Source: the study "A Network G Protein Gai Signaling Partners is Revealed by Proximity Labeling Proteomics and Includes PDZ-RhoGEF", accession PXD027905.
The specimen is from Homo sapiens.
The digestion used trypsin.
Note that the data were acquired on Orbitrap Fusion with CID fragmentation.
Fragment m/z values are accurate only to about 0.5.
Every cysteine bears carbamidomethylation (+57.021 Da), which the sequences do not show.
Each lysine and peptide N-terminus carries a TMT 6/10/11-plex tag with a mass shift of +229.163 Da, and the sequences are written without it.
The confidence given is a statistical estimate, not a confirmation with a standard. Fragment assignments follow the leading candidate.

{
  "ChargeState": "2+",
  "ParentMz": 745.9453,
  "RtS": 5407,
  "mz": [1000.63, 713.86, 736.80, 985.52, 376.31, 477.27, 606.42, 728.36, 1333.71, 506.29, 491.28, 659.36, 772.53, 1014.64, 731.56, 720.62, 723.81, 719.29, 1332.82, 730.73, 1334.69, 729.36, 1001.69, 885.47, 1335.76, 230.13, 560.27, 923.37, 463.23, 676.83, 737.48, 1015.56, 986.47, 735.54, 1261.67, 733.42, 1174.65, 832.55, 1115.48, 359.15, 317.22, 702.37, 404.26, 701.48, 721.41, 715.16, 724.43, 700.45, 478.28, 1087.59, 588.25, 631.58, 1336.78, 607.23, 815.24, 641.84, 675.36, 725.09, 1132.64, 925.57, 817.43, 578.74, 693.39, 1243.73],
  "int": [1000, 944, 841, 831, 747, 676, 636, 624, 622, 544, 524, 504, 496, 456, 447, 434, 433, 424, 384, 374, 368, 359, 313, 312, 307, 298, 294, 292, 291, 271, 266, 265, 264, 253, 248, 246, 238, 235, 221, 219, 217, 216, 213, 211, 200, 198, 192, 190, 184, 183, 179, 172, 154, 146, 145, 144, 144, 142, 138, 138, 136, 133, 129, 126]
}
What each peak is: b1+ (317.22), y1+ or a2+ (376.31), b2+ (404.26), a3+ (463.23), y2+ (477.27), y2+ iso1 (478.28), b3+ (491.28), a4+ (560.27), b4+ (588.25), y3+ (606.42), y3+ iso1 (607.23), b5+ (659.36), y4-H2O+ (701.48), y4-NH3+ (702.37), y4+ (719.29), precursor-H2O++ (736.80), b6+ (772.53), y5+ (832.55), b7+ (885.47), y7+ (1000.63), y7+ iso1 (1001.69), b8+ (1014.64), b8+ iso1 (1015.56), y8+ (1087.59), b9+ (1115.48), y9+ (1174.65)
Best candidate: SSSPALIETK
Reliability: confident, 99%
Chemical formula: C60[13C]8H117N13[15N]2O21 | Calculated mass: 1489.8758 Da | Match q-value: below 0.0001 | Source protein: Adenylate cyclase type 3 (ADCY3, O60266) | Location: 523-532 | Observed mass: 1489.876 Da